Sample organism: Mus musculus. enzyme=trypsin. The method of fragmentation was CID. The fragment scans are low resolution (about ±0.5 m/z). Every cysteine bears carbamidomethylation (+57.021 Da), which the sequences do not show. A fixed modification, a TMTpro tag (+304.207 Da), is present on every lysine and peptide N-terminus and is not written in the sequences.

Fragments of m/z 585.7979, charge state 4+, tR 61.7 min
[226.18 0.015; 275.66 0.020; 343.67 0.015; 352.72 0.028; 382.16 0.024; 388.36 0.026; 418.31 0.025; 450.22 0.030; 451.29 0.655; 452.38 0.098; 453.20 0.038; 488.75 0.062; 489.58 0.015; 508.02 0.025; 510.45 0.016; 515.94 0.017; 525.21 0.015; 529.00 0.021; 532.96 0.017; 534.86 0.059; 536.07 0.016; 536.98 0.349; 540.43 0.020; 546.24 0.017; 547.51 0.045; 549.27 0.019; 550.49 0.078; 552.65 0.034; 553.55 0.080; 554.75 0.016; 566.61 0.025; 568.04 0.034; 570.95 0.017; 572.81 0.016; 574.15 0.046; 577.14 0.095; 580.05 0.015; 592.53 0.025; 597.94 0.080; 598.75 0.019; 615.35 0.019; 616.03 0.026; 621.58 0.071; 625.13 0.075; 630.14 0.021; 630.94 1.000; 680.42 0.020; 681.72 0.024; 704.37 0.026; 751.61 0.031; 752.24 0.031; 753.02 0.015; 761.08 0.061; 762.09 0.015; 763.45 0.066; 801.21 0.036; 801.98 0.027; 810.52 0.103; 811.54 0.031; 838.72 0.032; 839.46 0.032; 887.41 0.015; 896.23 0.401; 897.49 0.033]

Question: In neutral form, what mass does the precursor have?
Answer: Multiplying (m/z − 1.00728) by 4 gives a neutral mass of 2339.162 Da.

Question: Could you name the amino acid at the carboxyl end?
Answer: It is lysine (K).

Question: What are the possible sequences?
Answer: LFDDS[Phospho]DERGTVGNVK
P(correct): 95%

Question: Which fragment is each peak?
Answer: b1 (418.31) | y1 (451.29) | y1 13C (452.38) | y2 (550.49) | y8²⁺ (568.04) | b11²⁺ (810.52) | b13²⁺ (896.23)

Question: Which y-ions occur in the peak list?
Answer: y1, y2 and y8.